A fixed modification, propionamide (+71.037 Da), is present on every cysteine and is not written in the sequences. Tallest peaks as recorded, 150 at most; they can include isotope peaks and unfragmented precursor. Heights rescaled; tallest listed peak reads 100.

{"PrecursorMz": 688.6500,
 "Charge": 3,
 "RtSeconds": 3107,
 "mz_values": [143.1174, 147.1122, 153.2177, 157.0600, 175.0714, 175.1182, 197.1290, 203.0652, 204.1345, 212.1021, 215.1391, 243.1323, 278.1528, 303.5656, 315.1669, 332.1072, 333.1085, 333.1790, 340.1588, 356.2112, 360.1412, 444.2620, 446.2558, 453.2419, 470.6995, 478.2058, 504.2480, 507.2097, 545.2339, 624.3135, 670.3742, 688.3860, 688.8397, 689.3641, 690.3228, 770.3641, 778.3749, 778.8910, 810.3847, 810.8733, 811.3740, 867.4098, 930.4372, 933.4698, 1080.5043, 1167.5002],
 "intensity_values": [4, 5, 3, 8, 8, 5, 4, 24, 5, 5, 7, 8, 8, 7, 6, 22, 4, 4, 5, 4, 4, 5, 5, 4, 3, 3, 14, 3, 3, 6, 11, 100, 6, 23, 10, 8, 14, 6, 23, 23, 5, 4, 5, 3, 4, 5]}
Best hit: SDELPNQLSM(+15.99)KDWPEMK
Certainty: 99%
PTMs: oxidation on M10 | Formula: C88H138N22O31S2 | Share of listed intensity explained: 33% | Bonds covered: 8 of 16 | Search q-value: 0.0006
Identified fragments: 147.1122 (y1), 278.1528 (y2), 504.2480 (y4), 690.3228 (y5), 1167.5002 (y9), 810.3847 (y13++), 203.0652 (b2), 332.1072 (b3), 778.3749 (y13-CH4SO++), 175.0714 (a2), 340.1588 (int PNQ), 453.2419 (int LPNQ), 333.1085 (b3 isotope)

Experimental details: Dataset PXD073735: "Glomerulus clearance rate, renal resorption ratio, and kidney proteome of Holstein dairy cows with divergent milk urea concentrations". The sample material stems from Bos taurus. Recorded for this sample: strain: German Holstein; material: kidney cortex and medulla; medium: total mixed ration, 15% crude protein. Digestion: trypsin. Spectra were acquired on Q Exactive HF.